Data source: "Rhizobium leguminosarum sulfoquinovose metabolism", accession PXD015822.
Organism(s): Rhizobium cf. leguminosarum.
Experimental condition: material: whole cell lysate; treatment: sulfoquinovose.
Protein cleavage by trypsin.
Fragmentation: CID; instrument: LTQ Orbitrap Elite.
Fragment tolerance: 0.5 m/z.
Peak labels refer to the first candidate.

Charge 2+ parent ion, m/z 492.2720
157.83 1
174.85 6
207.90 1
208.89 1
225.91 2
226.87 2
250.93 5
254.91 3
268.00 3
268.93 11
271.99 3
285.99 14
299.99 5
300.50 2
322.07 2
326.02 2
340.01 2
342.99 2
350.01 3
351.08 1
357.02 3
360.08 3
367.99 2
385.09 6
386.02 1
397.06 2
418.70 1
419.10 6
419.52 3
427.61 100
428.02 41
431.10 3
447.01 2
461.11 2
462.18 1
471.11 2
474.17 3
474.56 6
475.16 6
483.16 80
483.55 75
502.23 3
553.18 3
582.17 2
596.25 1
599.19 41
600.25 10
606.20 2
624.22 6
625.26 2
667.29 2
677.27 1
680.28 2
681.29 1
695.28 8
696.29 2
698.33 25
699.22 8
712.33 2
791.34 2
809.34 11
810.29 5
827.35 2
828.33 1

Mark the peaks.
268.00	b2-H2O
268.93	b2-NH3
271.99	y2-NH3
285.99	b2
357.02	a3
360.08	y3
367.99	b3-NH3
385.09	b3
386.02	b3 iso1
427.61	y8(2+)
431.10	y4
483.16	parent-H2O(2+)
502.23	y5
553.18	b5
582.17	y6-NH3
599.19	y6
600.25	y6 iso1
624.22	b6
625.26	b6 iso1
695.28	b7
696.29	b7 iso1
698.33	y7
699.22	y7 iso1
809.34	b8
810.29	b8 iso1

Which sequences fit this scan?
ERVPAAANR
Conf.: 0.99
Could also be: none close

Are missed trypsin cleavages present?
The sequence shows 1: after R2.

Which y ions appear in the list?
y3, y4, y5, y6, y7 and y8.